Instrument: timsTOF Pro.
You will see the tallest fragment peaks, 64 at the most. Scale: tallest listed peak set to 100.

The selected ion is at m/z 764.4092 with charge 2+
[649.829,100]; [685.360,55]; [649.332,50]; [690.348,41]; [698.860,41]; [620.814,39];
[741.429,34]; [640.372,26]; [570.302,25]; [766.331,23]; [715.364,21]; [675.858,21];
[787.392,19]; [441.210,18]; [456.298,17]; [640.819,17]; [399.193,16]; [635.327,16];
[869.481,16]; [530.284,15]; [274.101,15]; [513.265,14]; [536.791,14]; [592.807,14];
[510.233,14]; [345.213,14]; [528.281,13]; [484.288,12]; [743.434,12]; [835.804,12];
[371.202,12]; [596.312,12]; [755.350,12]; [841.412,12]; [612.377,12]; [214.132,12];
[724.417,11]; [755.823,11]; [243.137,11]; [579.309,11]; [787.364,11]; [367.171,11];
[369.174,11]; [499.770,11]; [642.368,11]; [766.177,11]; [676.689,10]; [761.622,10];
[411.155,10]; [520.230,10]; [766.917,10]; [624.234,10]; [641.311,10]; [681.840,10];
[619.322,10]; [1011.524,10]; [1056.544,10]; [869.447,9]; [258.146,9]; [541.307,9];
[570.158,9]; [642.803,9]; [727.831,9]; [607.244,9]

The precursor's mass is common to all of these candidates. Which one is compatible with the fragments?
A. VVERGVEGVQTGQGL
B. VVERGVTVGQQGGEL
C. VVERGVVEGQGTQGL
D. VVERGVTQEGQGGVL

It is D, VVERGVTQEGQGGVL. The counts of b and y ions that match are 4 for A, 6 for B, 4 for C and 13 for D.

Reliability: 0.99
Assigned peaks: b13(2+) = 649.33, b14-NH3(2+) = 690.35, b14(2+) = 698.86, b12(2+) = 620.81, b7 = 741.43, b6 = 640.37, y8 = 787.39, b13-NH3(2+) = 640.82, b8 = 869.48, y6 = 530.28, y6-NH3 = 513.27, y4 = 345.21, b10(2+) = 528.28, b4 = 484.29, a6 = 612.38, b9(2+) = 499.77, int GVT = 258.15, b5 = 541.31